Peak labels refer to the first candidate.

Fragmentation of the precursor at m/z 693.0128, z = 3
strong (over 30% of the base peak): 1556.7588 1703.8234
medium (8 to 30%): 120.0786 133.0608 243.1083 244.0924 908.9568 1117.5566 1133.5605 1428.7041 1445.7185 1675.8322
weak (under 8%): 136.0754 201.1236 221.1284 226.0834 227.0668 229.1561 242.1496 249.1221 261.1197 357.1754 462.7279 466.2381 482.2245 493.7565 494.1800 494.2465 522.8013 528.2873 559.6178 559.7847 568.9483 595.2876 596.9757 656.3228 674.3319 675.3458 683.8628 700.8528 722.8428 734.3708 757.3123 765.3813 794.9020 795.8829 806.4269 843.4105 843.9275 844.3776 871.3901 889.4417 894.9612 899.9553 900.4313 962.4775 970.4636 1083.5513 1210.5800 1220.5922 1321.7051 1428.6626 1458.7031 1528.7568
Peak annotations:
- Imm-F, 120.0786
- y1, 133.0608
- a2, 201.1236
- internal TF-CO, 221.1284
- internal LQ, 242.1496
- y2-H2O, 243.1083
- y2-NH3, 244.0924
- internal TF, 249.1221
- y2, 261.1197
- b3, 357.1754
- b5, 595.2876
- b14-H2O++, 843.4105
- b7, 871.3901
- b15-H2O++, 899.9553
- b15-NH3++, 900.4313
- b15++, 908.9568
- b8, 970.4636
- b9, 1083.5513
- b10, 1220.5922
- b12, 1428.7041
- a13, 1528.7568
- b13, 1556.7588
- a14, 1675.8322
- b14, 1703.8234
Plausible peptides:
* IDQHTFEVLHAHQFLQN: 0.99
PTMs: none; Chemical formula: C94H137N27O27; Precursor error: -0.6 ppm; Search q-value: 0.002; Protein: DNA damage-binding protein 1 (DDB1, Q16531); Protein positions: 794-810; Taxon: Homo sapiens; Observed mass: 2076.017 Da

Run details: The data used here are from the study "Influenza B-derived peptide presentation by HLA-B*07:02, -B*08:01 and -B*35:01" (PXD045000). Sample: Homo sapiens. Recorded for this sample: strain: C1R.B*07:02; material: B-lymphoblastoid cells; genotype: transfected with HLA-B*07:02; treatment: uninfected; extract: HLA class I peptides immunopurified with W6/32 antibody; fraction: pool 1. No protease step here; the peptides were measured undigested. The mass spectrometer used for acquisition was Q Exactive.